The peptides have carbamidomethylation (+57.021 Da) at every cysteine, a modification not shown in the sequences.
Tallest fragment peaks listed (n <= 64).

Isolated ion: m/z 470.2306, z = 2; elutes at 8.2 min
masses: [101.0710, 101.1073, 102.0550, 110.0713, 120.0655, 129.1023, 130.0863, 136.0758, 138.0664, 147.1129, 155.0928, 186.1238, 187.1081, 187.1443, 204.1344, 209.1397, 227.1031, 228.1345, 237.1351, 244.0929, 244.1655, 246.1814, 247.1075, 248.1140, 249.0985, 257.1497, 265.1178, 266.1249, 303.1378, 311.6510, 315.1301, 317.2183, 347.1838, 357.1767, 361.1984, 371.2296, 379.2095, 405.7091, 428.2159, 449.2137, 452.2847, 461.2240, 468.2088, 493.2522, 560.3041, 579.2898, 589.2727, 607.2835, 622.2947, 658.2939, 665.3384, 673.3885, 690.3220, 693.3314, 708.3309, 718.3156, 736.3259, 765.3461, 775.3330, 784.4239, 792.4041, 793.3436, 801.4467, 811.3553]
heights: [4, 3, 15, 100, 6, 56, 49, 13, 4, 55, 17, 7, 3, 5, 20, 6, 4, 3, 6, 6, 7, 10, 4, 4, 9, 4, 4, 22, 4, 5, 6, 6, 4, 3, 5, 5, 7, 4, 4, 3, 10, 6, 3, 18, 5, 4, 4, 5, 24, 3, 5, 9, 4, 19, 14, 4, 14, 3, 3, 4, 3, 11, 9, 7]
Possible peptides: {"EYRASEGK": "almost certain, 98%"}
Modified residues: none
Chemical formula: C39H62N12O15
Calculated monoisotopic mass: 938.4458 Da
Matched intensity: 43%
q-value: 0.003
Stretches of unproven order: Y2-R3, A4-S5
Labelled peaks: 101.1073 = immonium K | 102.0550 = a1 | 129.1023 = y1-H2O | 130.0863 = y1-NH3 | 136.0758 = immonium Y | 147.1129 = y1 | 186.1238 = y2-H2O | 187.1081 = y2-NH3 | 204.1344 = y2 | 265.1178 = a2 | 405.7091 = y7++ | 449.2137 = b3 | 461.2240 = parent-H2O++ | 579.2898 = a5 | 589.2727 = b5-H2O | 607.2835 = b5 | 708.3309 = a6 | 718.3156 = b6-H2O | 736.3259 = b6 | 775.3330 = b7-H2O | 792.4041 = y7-H2O | 793.3436 = b7

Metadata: Peptides were produced with trypsin as the protease. The mass spectrometer used was Orbitrap Exploris 480, with HCD as the fragmentation method.